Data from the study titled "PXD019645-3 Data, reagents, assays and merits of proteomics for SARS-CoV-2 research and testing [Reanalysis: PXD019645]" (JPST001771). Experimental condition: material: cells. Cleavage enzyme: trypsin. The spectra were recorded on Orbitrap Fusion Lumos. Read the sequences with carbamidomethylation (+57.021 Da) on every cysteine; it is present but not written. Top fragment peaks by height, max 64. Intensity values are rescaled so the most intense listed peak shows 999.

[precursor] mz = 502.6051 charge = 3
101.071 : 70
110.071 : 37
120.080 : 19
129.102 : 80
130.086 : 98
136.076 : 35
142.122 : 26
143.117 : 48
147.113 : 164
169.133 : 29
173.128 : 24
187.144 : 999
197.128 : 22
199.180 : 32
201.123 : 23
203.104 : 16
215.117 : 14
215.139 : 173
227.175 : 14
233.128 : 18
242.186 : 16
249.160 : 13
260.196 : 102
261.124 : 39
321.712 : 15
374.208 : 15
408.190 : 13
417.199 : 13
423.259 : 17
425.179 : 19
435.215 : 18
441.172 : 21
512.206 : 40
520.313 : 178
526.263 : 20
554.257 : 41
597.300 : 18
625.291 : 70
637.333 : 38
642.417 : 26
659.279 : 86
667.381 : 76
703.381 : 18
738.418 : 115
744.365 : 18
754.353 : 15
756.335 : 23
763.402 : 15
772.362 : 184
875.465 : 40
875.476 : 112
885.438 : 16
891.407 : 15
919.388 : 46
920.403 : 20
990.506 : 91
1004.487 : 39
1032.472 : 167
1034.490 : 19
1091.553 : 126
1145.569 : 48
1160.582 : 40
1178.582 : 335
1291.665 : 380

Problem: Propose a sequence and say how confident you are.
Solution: TLLSTDHAFPYIK (confident, 99%)

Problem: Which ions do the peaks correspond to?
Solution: 110.071 -> Imm-H; 120.080 -> Imm-F; 129.102 -> y1-H2O+; 130.086 -> y1-NH3+; 136.076 -> Imm-Y; 147.113 -> y1+; 173.128 -> int LS-CO; 187.144 -> a2+; 197.128 -> b2-H2O+; 199.180 -> int LL-CO; 201.123 -> int LS; 215.139 -> b2+; 227.175 -> int LL; 233.128 -> int PY-CO; 242.186 -> y2-H2O+; 260.196 -> y2+; 261.124 -> int PY; 374.208 -> int PYI; 408.190 -> int FPY; 417.199 -> int LSTD; 423.259 -> y3+; 425.179 -> int TDHA; 441.172 -> int STDH; 520.313 -> y4+; 637.333 -> y11-H2O++; 667.381 -> y5+; 738.418 -> y6+; 875.476 -> y7+; 990.506 -> y8+; 1091.553 -> y9+; 1160.582 -> y10-H2O+; 1178.582 -> y10+; 1291.665 -> y11+

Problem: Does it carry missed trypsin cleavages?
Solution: No, none.

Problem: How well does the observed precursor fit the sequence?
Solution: m/z calculated: 502.6048. Resulting error: +0.6 ppm.